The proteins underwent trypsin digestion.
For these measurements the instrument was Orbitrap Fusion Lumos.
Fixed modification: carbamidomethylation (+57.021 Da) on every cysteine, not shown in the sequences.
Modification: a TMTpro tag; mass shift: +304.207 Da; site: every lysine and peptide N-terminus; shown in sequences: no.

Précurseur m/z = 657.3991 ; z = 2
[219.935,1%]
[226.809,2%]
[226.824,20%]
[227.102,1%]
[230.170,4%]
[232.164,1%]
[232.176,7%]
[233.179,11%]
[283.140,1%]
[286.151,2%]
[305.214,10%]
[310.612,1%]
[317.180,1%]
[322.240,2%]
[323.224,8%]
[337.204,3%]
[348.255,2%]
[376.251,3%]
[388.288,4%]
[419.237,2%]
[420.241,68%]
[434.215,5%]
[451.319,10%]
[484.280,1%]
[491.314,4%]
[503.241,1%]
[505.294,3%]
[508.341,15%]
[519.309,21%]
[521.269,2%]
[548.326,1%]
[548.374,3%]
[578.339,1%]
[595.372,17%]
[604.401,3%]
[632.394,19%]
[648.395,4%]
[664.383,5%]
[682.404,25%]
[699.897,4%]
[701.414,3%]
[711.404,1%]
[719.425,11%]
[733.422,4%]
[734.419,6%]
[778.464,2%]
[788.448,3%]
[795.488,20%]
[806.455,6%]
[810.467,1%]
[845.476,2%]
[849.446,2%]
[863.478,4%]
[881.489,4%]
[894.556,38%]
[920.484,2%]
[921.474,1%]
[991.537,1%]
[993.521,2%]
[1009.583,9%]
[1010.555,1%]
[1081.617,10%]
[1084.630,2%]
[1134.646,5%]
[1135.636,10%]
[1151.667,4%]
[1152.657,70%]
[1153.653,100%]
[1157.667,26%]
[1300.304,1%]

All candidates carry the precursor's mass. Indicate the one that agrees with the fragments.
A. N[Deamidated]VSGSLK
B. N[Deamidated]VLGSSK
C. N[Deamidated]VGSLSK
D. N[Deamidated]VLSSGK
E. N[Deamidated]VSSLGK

Option D. b and y ion matches: 6 for A, 8 for B, 6 for C, 12 for D and 8 for E.

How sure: almost certain
Explained peaks: 305.214 tag ion, 420.241 b1, 451.319 y1, 491.314 a2, 508.341 y2, 519.309 b2, 595.372 y3, 604.401 a3, 632.394 b3, 648.395 p-H2O^2, 682.404 y4, 701.414 b4-H2O, 719.425 b4, 778.464 y5-NH3, 788.448 b5-H2O, 795.488 y5, 806.455 b5, 863.478 b6, 894.556 y6